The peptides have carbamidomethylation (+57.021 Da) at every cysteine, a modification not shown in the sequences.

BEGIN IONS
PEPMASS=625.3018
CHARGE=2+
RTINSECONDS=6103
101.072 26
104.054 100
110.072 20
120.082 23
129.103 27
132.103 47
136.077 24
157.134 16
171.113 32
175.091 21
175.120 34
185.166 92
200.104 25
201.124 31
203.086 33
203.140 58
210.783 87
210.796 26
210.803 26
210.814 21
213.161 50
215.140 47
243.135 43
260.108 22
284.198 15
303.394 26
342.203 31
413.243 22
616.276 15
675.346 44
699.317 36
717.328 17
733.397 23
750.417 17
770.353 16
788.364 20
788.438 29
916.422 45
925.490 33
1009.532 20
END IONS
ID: VAMQDATAQMAL, 0.99
PTMs: none
Formula: C51H88N14O18S2
Theoretical neutral mass: 1248.5842 Da
Precursor mass error: +3.8 ppm
Bonds covered: 7 of 11
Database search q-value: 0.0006
From protein: Aconitate hydratase, mitochondrial (mAcon1, Q9VIE8)
Taxon: Drosophila melanogaster
Measured neutral mass: 1248.589 Da
Termini: one end was not made by the enzyme
Residues whose order the peaks leave open: V1-A2, M3-A6
What each peak is: 132.103 = y1, 203.140 = y2, 171.113 = b2, 616.276 = b6, 717.328 = b7, 788.364 = b8, 916.422 = b9, 699.317 = b7-H2O, 770.353 = b8-H2O, 101.072 = immonium Q, 104.054 = immonium M

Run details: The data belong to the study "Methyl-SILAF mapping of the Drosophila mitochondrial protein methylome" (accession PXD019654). Organism of origin: Drosophila melanogaster. Digestion: trypsin. Fragment ions were generated by HCD.